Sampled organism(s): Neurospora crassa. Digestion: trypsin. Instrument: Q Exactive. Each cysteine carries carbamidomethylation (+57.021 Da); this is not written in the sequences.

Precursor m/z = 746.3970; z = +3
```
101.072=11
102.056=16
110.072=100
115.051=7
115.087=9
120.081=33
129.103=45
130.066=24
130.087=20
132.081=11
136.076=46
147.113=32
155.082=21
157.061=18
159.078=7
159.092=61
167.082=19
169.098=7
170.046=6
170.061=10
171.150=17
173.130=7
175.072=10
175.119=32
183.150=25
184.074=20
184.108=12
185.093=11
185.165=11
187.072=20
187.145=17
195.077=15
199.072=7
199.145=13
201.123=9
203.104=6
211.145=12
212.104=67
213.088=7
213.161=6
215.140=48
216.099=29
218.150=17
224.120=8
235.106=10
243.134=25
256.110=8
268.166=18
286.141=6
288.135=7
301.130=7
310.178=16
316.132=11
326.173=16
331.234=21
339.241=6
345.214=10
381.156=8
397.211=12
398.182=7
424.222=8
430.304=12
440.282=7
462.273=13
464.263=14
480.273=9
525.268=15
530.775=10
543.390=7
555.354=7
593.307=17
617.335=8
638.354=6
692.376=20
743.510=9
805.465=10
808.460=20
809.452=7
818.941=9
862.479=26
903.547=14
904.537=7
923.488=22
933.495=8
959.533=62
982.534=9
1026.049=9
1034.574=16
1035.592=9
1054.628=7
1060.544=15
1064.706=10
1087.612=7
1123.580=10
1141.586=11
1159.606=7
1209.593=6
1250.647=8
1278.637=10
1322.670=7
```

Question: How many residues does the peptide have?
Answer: It has 19 residues.

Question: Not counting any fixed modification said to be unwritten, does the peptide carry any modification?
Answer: None to report.

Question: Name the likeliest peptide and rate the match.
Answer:
* WSVIDRWPTHPGLVEAFAR (0.90)

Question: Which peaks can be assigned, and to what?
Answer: 102.056 imm(E), 110.072 imm(H), 120.081 imm(F), 159.092 imm(W), 175.119 y1, 224.120 y4-NH3(2+), 256.110 b2-H2O, 268.166 internal-PGL, 464.263 y4, 480.273 y9(2+), 593.307 y5, 692.376 y6, 805.465 y7, 818.941 y14(2+), 862.479 y8, 959.533 y9, 982.534 y17(2+), 1026.049 y18(2+), 1123.580 b9-H2O, 1141.586 b9, 1250.647 a10, 1278.637 b10

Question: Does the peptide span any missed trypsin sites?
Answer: The peptide has 1, after R6.

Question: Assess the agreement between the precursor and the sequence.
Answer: Calculated m/z 746.3920 implies an error of +6.7 ppm.

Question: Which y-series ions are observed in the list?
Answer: y1, y4, y5, y6, y7, y8, y9, y14, y17 and y18.